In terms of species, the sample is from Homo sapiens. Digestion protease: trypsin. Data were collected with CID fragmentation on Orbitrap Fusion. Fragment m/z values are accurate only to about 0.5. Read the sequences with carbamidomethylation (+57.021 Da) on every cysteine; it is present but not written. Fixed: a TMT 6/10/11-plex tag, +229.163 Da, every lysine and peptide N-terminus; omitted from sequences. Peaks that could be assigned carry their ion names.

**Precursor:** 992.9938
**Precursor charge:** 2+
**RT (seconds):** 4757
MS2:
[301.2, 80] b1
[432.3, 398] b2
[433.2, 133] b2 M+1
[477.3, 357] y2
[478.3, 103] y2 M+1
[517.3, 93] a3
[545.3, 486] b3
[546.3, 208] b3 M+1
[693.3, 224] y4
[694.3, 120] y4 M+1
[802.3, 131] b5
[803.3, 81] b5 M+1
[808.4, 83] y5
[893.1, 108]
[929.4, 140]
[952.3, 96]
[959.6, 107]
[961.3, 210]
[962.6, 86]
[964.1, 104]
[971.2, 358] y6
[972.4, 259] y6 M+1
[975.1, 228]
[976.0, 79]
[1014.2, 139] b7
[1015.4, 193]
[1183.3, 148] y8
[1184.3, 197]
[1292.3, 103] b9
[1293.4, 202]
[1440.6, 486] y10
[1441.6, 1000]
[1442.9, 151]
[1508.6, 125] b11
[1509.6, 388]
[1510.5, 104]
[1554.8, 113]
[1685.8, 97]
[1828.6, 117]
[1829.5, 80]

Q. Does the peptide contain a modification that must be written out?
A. No modification to report.

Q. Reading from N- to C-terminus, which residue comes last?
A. Lysine, K.

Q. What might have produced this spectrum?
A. AMLPCPDYDTDTK [almost certain, 99%]

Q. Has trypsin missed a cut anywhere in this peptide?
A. Count: 0.

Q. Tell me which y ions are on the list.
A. y2, y4, y5, y6, y8 and y10.

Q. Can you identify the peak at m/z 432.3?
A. m/z 432.3 is labelled b2, which refers to the first 2 residues (AM), charge 1+.